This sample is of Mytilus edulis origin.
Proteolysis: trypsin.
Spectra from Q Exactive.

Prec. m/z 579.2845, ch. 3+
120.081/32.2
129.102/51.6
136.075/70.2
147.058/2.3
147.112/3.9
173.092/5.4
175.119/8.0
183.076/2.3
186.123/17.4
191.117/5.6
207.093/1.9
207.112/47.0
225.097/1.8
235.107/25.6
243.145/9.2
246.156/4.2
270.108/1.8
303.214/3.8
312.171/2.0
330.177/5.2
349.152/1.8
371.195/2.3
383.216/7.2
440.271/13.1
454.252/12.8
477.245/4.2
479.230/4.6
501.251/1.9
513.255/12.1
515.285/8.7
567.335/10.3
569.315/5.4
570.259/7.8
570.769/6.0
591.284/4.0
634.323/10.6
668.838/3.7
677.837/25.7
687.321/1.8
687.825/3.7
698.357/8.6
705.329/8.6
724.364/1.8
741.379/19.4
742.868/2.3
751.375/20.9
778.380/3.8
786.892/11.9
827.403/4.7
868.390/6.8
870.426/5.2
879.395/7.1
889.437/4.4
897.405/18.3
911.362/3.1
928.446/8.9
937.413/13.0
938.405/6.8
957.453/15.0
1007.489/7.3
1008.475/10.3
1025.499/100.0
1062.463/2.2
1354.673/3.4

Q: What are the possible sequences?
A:
  YAFSGGKPTEEEHRK	confident, 99%

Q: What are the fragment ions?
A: {"120.081": "F immonium", "129.102": "y1-H2O", "136.075": "Y immonium", "147.112": "y1", "186.123": "internal-GK", "207.112": "a2", "235.107": "b2", "243.145": "internal-GGK", "303.214": "y2", "330.177": "internal-SGGK", "349.152": "internal-FSGG", "440.271": "y3", "501.251": "y13³⁺", "513.255": "y8²⁺", "569.315": "y4", "634.323": "y11²⁺", "668.838": "y12-H2O²⁺", "677.837": "y12²⁺", "698.357": "y5", "742.868": "y13-NH3²⁺", "751.375": "y13²⁺", "778.380": "y14-NH3²⁺", "786.892": "y14²⁺", "827.403": "y6", "928.446": "y7", "1007.489": "y8-H2O", "1008.475": "y8-NH3", "1025.499": "y8", "1354.673": "y12"}